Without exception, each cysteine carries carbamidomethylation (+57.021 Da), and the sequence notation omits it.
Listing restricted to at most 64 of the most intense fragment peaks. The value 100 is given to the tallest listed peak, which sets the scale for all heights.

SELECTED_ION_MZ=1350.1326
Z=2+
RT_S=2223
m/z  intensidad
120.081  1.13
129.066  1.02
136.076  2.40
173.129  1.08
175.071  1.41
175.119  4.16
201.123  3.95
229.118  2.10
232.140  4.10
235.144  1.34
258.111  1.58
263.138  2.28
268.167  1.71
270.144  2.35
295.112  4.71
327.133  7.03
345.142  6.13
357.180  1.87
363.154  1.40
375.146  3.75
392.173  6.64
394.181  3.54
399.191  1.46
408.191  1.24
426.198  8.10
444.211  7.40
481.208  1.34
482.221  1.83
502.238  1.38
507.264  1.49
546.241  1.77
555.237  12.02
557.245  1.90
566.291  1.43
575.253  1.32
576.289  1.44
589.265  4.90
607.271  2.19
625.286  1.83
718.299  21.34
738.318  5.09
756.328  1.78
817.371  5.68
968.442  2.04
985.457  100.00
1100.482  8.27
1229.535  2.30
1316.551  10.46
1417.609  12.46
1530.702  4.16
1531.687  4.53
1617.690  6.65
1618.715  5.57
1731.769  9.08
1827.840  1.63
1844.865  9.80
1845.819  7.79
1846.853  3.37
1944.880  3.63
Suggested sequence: SSSTVYMVLNSLTSEDPAVYYCGR (confidence 0.90)
Modifications: only the fixed ones | Monoisotopic mass: 2698.2255 Da | Mass error: +9.3 ppm | Bonds covered: 18 of 23 | Precursor neutral mass: 2698.251 Da | Stretches of unproven order: S3-T4, V5-Y6, N10-S11, P17-A18
Labelled peaks: y_1 +R = 175.119 | y_2 +G = 232.140 | y_3 +C = 392.173 | y_4 +Y = 555.237 | y_5 +Y = 718.299 | y_6 +V = 817.371 | y_8 +PA = 985.457 | y_9 +D = 1100.482 | y_10 +E = 1229.535 | y_11 +S = 1316.551 | y_12 +T = 1417.609 | y_13 +L = 1530.702 | y_15 +NS = 1731.769 | y_16 +L = 1844.865 | b_2 +SS = 175.071 | b_4 +ST = 363.154 | b_6 +VY = 625.286 | b_7 +M = 756.328 | y_3-17 = 375.146 | y_8-17 = 968.442 | y_16-17 = 1827.840 | b_4-18 = 345.142 | b_5-18 = 444.211 | b_6-18 = 607.271 | b_7-18 = 738.318 | int TV-28 = 173.129 | int TV = 201.123 | int VY-28 = 235.144 | int VY = 263.138 | int PAV = 268.167 | int YM = 295.112 | int YY = 327.133 | int VYM = 394.181 | int YMVL = 507.264 | Y immonium = 136.076

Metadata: Protein digestion was performed with trypsin. Instrument and fragmentation method: Orbitrap Fusion Lumos, HCD.